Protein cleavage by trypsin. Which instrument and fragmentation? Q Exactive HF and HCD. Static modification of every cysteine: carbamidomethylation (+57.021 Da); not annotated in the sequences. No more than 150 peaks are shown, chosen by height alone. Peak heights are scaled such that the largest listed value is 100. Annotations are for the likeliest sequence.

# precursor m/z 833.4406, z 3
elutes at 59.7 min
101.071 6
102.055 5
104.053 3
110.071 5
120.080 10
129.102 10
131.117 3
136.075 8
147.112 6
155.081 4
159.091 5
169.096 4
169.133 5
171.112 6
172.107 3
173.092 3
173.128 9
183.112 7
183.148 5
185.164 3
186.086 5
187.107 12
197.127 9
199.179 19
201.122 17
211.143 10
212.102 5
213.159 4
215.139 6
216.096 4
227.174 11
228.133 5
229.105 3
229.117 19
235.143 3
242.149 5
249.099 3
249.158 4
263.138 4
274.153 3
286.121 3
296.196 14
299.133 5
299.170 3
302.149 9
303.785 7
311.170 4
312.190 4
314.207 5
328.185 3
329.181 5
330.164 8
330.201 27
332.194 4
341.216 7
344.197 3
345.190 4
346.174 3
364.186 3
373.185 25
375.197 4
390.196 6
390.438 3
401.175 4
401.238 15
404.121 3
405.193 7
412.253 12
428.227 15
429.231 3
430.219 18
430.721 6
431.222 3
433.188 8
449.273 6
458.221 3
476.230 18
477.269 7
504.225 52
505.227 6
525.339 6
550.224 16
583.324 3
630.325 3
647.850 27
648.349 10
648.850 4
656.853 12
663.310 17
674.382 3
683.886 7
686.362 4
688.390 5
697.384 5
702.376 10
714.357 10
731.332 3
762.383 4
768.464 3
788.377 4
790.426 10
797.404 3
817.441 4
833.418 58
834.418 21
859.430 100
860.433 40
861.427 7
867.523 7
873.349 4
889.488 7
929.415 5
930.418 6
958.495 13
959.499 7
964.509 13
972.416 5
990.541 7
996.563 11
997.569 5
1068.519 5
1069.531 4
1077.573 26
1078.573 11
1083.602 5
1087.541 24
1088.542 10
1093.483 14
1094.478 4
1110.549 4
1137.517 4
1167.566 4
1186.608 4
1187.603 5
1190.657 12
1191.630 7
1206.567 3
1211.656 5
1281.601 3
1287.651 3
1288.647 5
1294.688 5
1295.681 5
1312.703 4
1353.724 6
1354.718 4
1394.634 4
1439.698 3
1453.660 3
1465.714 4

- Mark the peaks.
  147.11	y1
390.20	y4
550.22	y5
663.31	y6
762.38	y7
859.43	y8
430.22	y8++
958.50	y9
1087.54	y10
1186.61	y11
1287.65	y12
227.17	b2
341.22	b3
412.25	b4
525.34	b5
768.46	b7
867.52	b8
996.56	b9
1083.60	b10
1211.66	b11
1312.70	b12
656.85	b12++
129.10	y1-H2O
1294.69	b12-H2O
1295.68	b12-NH3
647.85	b12-H2O++
697.38	b13-H2O++
199.18	a2
296.20	int VPV
299.17	int LNA
311.17	int QTV-H2O
328.19	int VEV
329.18	int QTV
330.16	int TVE
373.19	int VIC
404.12	int CGGE
429.23	int TVEV
458.22	int QTVE
101.07	immonium Q
102.06	immonium E
430.72	y8++ iso1
431.22	y8++ iso2
648.35	b12-H2O++ iso1
648.85	b12-H2O++ iso2
860.43	y8 iso1
959.50	y9 iso1
997.57	b9 iso1
1088.54	y10 iso1
1187.60	y11 iso1
1288.65	y12 iso1

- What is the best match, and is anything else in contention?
  LLNAIKDVESQTVEVPVICGGEK - secure, 99%
Probable second peptide in the scan: ITVYISTVSSNLELK, 2+, precursor 833.96. Ions: b2 215.14, b3 314.21, b4 477.27, y7 790.43, y8 889.49, y9 990.54, y10 1077.57, y11 1190.66, y12 1353.72